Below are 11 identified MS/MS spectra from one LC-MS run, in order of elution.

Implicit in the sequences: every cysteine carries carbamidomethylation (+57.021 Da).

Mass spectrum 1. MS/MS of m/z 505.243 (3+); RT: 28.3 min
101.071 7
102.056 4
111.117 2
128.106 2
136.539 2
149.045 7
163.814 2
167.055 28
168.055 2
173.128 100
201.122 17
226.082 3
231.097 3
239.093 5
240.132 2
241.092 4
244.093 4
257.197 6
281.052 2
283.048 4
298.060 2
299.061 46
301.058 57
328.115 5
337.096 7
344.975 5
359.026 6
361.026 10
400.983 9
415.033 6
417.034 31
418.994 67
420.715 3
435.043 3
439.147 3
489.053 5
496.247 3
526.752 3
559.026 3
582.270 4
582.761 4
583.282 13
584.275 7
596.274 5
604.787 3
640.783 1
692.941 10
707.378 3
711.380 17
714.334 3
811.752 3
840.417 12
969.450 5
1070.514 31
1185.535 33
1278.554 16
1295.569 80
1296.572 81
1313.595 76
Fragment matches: y4 at 496.25 | y5 at 583.28 | y6 at 711.38 | y7 at 840.42 | y7^2 at 420.72 | y8 at 969.45 | y9 at 1070.51 | y10 at 1185.54 | y11 at 1313.60 | b2 at 201.12 | y9-H2O^2 at 526.75 | y10-H2O^2 at 584.28 | y11-H2O at 1295.57 | y11-NH3 at 1296.57 | a2 at 173.13 | internal-TE at 231.10 | internal-QD at 244.09 | immonium Q at 101.07 | immonium E at 102.06
Suggested sequence: SLQDTEEKSRSFS, probability 0.99
Chemical formula: C62H100N18O26
Backbone bonds with an ion: 8 of 12
Residues whose order the peaks leave open: S1-L2, R10-S13

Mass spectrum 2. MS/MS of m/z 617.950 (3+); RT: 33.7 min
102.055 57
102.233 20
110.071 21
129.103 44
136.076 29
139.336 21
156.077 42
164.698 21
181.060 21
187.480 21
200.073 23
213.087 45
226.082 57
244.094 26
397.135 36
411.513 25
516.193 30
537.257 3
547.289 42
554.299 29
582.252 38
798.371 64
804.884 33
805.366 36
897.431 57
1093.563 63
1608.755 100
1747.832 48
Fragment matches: y1 at 156.08 | y4 at 554.30 | y6 at 798.37 | y7 at 897.43 | y9 at 1093.56 | y9^2 at 547.29 | y14 at 1608.76 | y14^2 at 804.88 | b2 at 244.09 | b2-H2O at 226.08 | a1 at 102.06 | internal-PD at 213.09 | internal-PDSSE at 516.19 | immonium H at 110.07
Suggested sequence: ENPDSSEPVVEDERLH, probability 0.90
Chemical formula: C76H118N22O32
Backbone bonds with an ion: 6 of 15
Residues whose order the peaks leave open: E1-N2, P3-E7, P8-V9, E11-D12, E13-L15

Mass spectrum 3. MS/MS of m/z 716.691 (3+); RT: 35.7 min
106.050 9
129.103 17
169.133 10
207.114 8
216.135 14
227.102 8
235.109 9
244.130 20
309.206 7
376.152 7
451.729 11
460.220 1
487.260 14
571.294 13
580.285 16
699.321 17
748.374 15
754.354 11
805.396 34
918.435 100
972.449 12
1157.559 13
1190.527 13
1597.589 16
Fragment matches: y1 at 106.05 | y8 at 918.44 | b5 at 580.29 | b7 at 748.37 | b8 at 805.40 | b9^2 at 451.73 | y9-NH3 at 972.45 | b12-H2O^2 at 571.29 | internal-SK at 216.14 | internal-PE at 227.10
Suggested sequence: VTHQNPAGPVASAPELESKES, probability 0.90
Chemical formula: C91H146N26O34
Backbone bonds with an ion: 6 of 20
Residues whose order the peaks leave open: V1-N5, P6-A7, V10-A13, P14-E20

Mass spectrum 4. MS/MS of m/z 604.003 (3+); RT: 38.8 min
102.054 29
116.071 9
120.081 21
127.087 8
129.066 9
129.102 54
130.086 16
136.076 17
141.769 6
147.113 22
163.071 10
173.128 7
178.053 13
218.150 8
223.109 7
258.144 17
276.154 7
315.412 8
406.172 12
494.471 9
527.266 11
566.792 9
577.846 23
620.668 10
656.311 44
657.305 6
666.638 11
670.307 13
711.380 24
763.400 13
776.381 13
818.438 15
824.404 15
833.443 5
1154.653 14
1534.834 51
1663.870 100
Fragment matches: y1 at 147.11 | y2 at 276.15 | y10^2 at 577.85 | b5 at 527.27 | b6 at 656.31 | b8 at 824.40 | b13^2 at 711.38 | b14 at 1534.83 | b15 at 1663.87 | y1-H2O at 129.10 | y1-NH3 at 130.09 | y2-H2O at 258.14 | y15-H2O^2 at 818.44 | immonium E at 102.05
Suggested sequence: RNANAEPAVQRTLLEK, probability 0.90
Chemical formula: C76H132N26O25
Backbone bonds with an ion: 6 of 15
Residues whose order the peaks leave open: R1-A5, P7-A8, V9-L13

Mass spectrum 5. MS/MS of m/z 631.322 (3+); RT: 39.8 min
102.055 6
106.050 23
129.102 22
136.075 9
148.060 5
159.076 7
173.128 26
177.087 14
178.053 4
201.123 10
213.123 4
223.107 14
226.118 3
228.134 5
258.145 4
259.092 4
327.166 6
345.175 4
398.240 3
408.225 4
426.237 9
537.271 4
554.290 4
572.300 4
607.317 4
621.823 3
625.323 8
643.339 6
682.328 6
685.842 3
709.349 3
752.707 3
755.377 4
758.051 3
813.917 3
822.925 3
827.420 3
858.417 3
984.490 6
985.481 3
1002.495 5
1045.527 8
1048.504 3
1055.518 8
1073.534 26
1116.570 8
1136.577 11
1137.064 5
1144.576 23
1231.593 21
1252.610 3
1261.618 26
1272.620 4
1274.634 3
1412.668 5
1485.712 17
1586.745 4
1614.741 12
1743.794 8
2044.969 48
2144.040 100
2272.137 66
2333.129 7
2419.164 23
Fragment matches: y1 at 106.05 | y2 at 177.09 | y13^2 at 625.32 | b2 at 201.12 | b3 at 258.15 | b4 at 345.18 | b6 at 572.30 | b7 at 643.34 | b9 at 827.42 | b13 at 1274.63 | b17^2 at 822.93 | y2-H2O at 159.08 | y11-NH3 at 1048.50 | y13-H2O at 1231.59 | b4-H2O at 327.17 | b5-H2O at 426.24 | b6-H2O at 554.29 | b17-H2O^2 at 813.92 | a2 at 173.13 | immonium Y at 136.08
Suggested sequence: SLGSVQAPSYGARPVSSAAS, probability 0.99
Chemical formula: C80H130N24O29
Backbone bonds with an ion: 10 of 19
Residues whose order the peaks leave open: S1-L2, V5-Q6, P8-S9, Y10-R13, P14-S17

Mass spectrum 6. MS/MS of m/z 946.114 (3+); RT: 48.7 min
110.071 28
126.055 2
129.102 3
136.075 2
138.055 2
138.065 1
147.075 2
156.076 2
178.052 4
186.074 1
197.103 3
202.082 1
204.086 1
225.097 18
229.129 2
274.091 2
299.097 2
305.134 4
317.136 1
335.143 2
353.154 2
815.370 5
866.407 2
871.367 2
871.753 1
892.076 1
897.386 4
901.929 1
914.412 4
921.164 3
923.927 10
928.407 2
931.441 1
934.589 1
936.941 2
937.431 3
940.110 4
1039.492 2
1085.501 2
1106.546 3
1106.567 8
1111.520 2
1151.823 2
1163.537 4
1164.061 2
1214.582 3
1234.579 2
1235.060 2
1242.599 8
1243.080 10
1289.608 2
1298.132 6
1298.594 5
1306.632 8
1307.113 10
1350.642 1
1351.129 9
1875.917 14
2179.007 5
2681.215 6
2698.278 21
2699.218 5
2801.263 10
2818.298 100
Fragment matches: y1 at 147.08 | y9 at 1106.57 | y15 at 1875.92 | y17^2 at 1039.49 | y18 at 2179.01 | y19^2 at 1163.54 | y21^2 at 1242.60 | y22^2 at 1306.63 | y23 at 2699.22 | b2 at 225.10 | b3 at 353.15 | y22-NH3^2 at 1298.13 | y23-H2O at 2681.22 | b3-H2O at 335.14 | a2 at 197.10 | precursor-H2O^3 at 940.11 | immonium H at 110.07 | immonium Y at 136.08
Suggested sequence: HSQGTFTSDYSKYLDSRRAQDFVQ, probability 0.90
Chemical formula: C123H182N36O42
Backbone bonds with an ion: 9 of 23
Residues whose order the peaks leave open: G4-T5, S8-D9, Y10-D15, S16-V23

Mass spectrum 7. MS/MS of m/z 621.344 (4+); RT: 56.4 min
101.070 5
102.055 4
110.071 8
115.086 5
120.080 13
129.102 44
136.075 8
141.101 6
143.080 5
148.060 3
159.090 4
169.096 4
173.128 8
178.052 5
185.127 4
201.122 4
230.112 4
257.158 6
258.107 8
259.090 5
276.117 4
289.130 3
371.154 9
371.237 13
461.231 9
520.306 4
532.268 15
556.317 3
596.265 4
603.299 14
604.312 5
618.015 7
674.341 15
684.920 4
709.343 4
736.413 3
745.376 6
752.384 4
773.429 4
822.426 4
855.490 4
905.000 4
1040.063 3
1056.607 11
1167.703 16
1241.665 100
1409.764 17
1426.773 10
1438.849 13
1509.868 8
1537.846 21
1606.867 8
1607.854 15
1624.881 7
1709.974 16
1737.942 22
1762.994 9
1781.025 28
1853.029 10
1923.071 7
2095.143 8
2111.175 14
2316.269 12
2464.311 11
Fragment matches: y1 at 148.06 | y2 at 276.12 | y4 at 461.23 | y5 at 532.27 | y6 at 603.30 | y7 at 674.34 | y8 at 745.38 | y19^2 at 1056.61 | b2 at 169.10 | b4 at 371.15 | b12 at 1409.76 | b13 at 1537.85 | b14 at 1624.88 | b15 at 1737.94 | b16^2 at 905.00 | b20^2 at 1040.06 | b21^3 at 736.41 | y2-H2O at 258.11 | y2-NH3 at 259.09 | y19-NH3 at 2095.14 | b14-H2O at 1606.87 | b14-NH3 at 1607.85 | a2 at 141.10 | a15 at 1709.97 | precursor^2 at 1241.67 | internal-AGK at 257.16 | immonium Q at 101.07 | immonium E at 102.06 | immonium F at 120.08
Suggested sequence: APSDPRLRQFLQKSLAAAAGKQE, probability 0.99
Chemical formula: C108H180N34O33
Backbone bonds with an ion: 13 of 22
Residues whose order the peaks leave open: A1-P2, S3-D4, P5-Q12

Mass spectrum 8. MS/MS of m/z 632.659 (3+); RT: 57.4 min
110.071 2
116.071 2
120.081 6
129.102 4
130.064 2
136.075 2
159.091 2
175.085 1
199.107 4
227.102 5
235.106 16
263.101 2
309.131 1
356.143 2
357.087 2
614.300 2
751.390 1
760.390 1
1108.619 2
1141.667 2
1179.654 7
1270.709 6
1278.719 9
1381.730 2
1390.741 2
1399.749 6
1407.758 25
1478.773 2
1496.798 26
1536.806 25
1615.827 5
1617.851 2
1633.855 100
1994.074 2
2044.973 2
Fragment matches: y9 at 1108.62 | y10 at 1179.65 | y11 at 1278.72 | y12 at 1407.76 | y13 at 1536.81 | y14 at 1633.86 | b2 at 263.10 | y12-NH3 at 1390.74 | y13-NH3^2 at 760.39 | a2 at 235.11 | internal-PE-CO at 199.11 | internal-PE at 227.10 | internal-PEE at 356.14 | immonium H at 110.07 | immonium F at 120.08
Suggested sequence: DFPEEVAIVEELGRRH, probability 0.90
Chemical formula: C83H130N24O27
Backbone bonds with an ion: 6 of 15
Residues whose order the peaks leave open: D1-F2, I8-H16

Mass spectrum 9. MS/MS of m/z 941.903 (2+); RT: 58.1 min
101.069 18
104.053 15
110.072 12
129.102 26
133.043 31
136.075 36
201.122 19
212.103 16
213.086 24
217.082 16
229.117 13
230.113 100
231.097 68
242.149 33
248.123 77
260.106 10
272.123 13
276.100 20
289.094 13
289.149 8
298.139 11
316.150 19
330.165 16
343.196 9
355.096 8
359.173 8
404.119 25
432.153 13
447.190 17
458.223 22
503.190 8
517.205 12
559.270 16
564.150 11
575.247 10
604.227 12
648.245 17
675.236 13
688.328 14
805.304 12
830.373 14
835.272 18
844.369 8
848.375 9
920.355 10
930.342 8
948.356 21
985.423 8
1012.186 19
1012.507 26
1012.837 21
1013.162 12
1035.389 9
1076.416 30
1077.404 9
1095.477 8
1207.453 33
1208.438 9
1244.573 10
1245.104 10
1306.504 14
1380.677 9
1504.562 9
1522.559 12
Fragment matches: y2 at 248.12 | b3 at 272.12 | b4 at 432.15 | b6 at 675.24 | b7 at 835.27 | b8 at 948.36 | b9 at 1076.42 | b10 at 1207.45 | b11 at 1306.50 | y2-H2O at 230.11 | y2-NH3 at 231.10 | y3-H2O at 343.20 | y4-H2O at 458.22 | y5-H2O at 559.27 | b8-H2O at 930.34 | b13-H2O at 1504.56 | a8 at 920.36 | internal-VT at 201.12 | internal-TD at 217.08 | internal-DI at 229.12 | internal-IQ at 242.15 | internal-VC at 260.11 | internal-CQ at 289.09 | internal-VTD-H2O at 298.14 | internal-VTD at 316.15 | internal-TDI at 330.17 | internal-QMV at 359.17 | internal-MVTD at 447.19 | internal-DVCQ at 503.19 | internal-QDCI at 517.21 | internal-CQDC at 564.15 | immonium M at 104.05 | immonium C(cam) at 133.04
Suggested sequence: GDVCQDCIQMVTDIQT, probability 0.99
Chemical formula: C74H123N21O30S3
Backbone bonds with an ion: 9 of 15
Residues whose order the peaks leave open: G1-V3, Q5-D6, T12-I14, Q15-T16

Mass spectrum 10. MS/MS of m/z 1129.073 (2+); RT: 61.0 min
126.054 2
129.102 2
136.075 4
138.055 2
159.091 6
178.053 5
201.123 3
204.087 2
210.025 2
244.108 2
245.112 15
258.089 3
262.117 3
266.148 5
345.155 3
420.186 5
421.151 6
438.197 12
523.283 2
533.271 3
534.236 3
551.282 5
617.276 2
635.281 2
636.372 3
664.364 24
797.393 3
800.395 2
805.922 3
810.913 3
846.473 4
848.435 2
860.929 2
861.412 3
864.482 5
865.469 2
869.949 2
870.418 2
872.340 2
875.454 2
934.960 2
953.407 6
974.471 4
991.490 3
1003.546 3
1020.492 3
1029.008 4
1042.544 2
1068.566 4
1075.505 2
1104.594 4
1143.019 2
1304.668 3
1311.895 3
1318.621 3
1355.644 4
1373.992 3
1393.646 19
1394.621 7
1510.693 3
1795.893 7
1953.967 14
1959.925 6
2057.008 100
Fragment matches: y2 at 262.12 | y4 at 420.19 | y5 at 533.27 | y8 at 953.41 | y12 at 1393.65 | y18 at 1959.93 | y19 at 2057.01 | y19^2 at 1029.01 | b2 at 201.12 | b6 at 523.28 | b9 at 864.48 | y2-H2O at 244.11 | y19-NH3^2 at 1020.49 | b9-H2O at 846.47 | internal-PC at 258.09 | internal-PPA at 266.15 | internal-TGW at 345.16 | internal-PCY at 421.15 | internal-PPAGD at 438.20 | internal-PCYI at 534.24 | internal-PPAGDI at 551.28 | internal-PCYIT at 635.28 | immonium Y at 136.08 | immonium W at 159.09
Suggested sequence: SLPPAGDILPNKTPCYITGWG, probability 0.90
Chemical formula: C103H157N25O30S
Backbone bonds with an ion: 8 of 20
Residues whose order the peaks leave open: S1-L2, P4-G6, D7-L9, P10-T13, P14-Y16, T18-G19, W20-G21

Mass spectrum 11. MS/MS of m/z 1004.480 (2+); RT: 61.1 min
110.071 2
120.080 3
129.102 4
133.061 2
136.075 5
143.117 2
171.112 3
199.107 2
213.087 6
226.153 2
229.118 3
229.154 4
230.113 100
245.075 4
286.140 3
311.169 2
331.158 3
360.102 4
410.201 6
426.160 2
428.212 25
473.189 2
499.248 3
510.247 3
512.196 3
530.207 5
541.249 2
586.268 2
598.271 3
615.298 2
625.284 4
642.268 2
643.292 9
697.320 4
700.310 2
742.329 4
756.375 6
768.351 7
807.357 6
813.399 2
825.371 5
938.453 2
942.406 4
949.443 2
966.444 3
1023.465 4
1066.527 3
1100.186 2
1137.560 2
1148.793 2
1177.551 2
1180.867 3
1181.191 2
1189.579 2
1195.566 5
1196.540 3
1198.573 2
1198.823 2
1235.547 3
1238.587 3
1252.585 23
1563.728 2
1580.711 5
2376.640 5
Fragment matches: y1 at 133.06 | y2 at 230.11 | y3 at 331.16 | y4 at 428.21 | y5 at 499.25 | y8 at 742.33 | y10 at 942.41 | y13 at 1195.57 | y14 at 1252.59 | b2 at 171.11 | b3 at 286.14 | b5 at 530.21 | b6 at 643.29 | b7 at 756.38 | b8 at 813.40 | b11 at 1066.53 | b12 at 1137.56 | y2-NH3 at 213.09 | y4-H2O at 410.20 | y11-H2O at 1023.47 | y13-H2O at 1177.55 | y14-NH3 at 1235.55 | b5-H2O at 512.20 | b6-H2O at 625.28 | a2 at 143.12 | a6 at 615.30 | internal-PT at 199.11 | internal-LD at 229.12 | internal-DE at 245.08 | internal-GPGV at 311.17 | internal-DED at 360.10 | internal-LDED at 473.19
Suggested sequence: GLDEDLLGPGVAEGEGAPTPN, probability 0.99
Chemical formula: C85H134N22O34
Backbone bonds with an ion: 14 of 20
Residues whose order the peaks leave open: G1-L2, E4-D5, P9-V11, G14-G16

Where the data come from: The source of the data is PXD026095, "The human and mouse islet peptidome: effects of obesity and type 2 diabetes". The study's record names Homo sapiens and Mus musculus. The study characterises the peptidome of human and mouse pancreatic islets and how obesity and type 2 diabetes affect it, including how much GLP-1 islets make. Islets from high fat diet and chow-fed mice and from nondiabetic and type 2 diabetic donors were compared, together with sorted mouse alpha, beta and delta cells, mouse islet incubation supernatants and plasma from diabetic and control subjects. Sample preparation did not include digestion with a protease. Instrument: Q Exactive.